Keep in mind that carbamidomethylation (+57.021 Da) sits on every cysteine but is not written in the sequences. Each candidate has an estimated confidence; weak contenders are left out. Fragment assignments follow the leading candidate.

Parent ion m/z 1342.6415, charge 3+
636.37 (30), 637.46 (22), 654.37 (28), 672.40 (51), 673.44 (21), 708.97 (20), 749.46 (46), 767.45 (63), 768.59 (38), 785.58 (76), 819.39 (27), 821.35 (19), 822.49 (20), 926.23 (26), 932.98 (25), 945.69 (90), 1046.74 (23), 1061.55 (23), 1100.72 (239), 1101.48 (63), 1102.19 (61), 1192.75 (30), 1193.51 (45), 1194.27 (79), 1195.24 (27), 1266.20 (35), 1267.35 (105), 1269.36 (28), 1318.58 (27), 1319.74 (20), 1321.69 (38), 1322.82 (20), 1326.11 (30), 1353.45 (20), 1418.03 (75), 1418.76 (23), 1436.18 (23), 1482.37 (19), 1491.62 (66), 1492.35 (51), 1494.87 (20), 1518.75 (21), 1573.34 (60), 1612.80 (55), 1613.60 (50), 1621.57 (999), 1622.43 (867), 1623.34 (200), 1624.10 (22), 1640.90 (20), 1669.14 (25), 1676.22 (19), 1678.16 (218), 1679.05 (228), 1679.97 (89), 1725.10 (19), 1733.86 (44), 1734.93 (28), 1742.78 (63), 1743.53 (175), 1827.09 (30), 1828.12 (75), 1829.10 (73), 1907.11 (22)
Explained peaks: 654.37 b6-H2O; 672.40 b6; 673.44 b6 13C; 767.45 b7-H2O; 768.59 b7-H2O 13C; 785.58 b7; 819.39 y6; 945.69 y15 2+ or y23 3+; 1061.55 y8; 1100.72 y18 2+; 1192.75 b10; 1193.51 y19 2+; 1267.35 y20 2+; 1318.58 y10; 1319.74 y10 13C; 1321.69 b11; 1322.82 b11 13C; 1418.76 b24 2+; 1518.75 y12; 1621.57 y26 2+; 1640.90 b14; 1678.16 y27 2+
Possible peptides: {"LTSAK[Acetyl]ELPYFEGDFWPNVLEESIKELEQEEEER": 0.70, "[Acetyl]-LTSAKELPYFEGDFWPNVLEESIKELEQEEEER": 0.20}
Precursor neutral mass: 4024.903 Da

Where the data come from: Protease for the digest: trypsin. Acquisition details: instrument LTQ Orbitrap Elite, fragmentation CID. Low-resolution MS/MS; allow 0.5 m/z on fragment masses.